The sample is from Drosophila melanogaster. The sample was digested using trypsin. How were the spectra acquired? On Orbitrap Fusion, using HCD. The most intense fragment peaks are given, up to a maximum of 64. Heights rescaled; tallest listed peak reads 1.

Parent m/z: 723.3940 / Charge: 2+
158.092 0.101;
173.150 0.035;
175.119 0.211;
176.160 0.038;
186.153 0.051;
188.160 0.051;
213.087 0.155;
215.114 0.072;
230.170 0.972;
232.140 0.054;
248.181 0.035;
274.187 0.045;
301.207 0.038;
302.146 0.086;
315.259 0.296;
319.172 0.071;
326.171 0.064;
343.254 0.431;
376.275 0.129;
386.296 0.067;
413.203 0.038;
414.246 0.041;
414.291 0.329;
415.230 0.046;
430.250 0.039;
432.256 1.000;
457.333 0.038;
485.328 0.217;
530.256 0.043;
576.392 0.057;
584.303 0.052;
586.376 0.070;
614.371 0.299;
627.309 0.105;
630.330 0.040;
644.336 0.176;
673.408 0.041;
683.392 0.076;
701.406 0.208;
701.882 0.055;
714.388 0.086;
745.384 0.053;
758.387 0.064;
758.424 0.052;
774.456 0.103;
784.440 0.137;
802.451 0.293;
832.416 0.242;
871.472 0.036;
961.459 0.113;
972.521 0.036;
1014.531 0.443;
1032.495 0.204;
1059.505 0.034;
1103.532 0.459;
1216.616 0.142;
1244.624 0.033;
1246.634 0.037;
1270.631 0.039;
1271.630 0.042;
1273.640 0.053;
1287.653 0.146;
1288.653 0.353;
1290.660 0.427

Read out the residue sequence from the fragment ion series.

At charge 2+, a precursor m/z of 723.3940 gives a neutral mass of 1444.773 Da.

y series, reading in from the C-terminus, initial value water plus a proton (19.018):
y1 175.119: +156.101 = R
y2 232.140: +57.021 = G
y3 319.172: +87.032 = S
y4 432.256: +113.084 = L/I
y6 644.336: +212.080 = a gap that may be D + P (this step gives no order)
y7 745.384: +101.048 = T
y8 832.416: +87.032 = S
y9 961.459: +129.043 = E
y10 1032.495: +71.036 = A
y11 1103.532: +71.037 = A
Last y -> MH+ (whole peptide): 342.25 = L/I with the terminal +229.16

The b ladder begins at 1.007 (a proton) and is read from the N-terminus:
b1 343.254: +342.247 = L/I with the terminal +229.16
b2 414.291: +71.037 = A
b3 485.328: +71.037 = A
b4 614.371: +129.043 = E
b5 701.406: +87.035 = S
b6 802.451: +101.045 = T
b8 1014.531: +212.080 = a gap that may be D + P (this step gives no order)

Reading, N- to C-terminus: [TMT6plex]-LAAEST{212.080}LSGR (unresolved stretches are given as masses). Leu and Ile weigh the same, so both are written L.

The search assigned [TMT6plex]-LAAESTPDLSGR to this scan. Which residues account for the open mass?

212.080: PD, 212.080 by calculation
The peptide's calculated mass is 1444.772 Da.

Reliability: 0.99
Ion assignments:
158.09 y1-NH3
175.12 y1
213.09 int(PD)
215.11 y2-NH3
230.17 intact tag
232.14 y2
302.15 y3-NH3
315.26 a1
319.17 y3
326.17 int(PDL)
343.25 b1
386.30 a2
413.20 int(PDLS)
414.25 y4-H2O
414.29 b2
415.23 y4-NH3
432.26 y4
457.33 a3
485.33 b3
530.26 y5-NH3
586.38 a4
614.37 b4
627.31 y6-NH3
644.34 y6
673.41 a5
683.39 b5-H2O
701.41 b5
714.39 parent-H2O++
745.38 y7
774.46 a6
784.44 b6-H2O
802.45 b6
832.42 y8
961.46 y9
1014.53 b8
1032.50 y10
1103.53 y11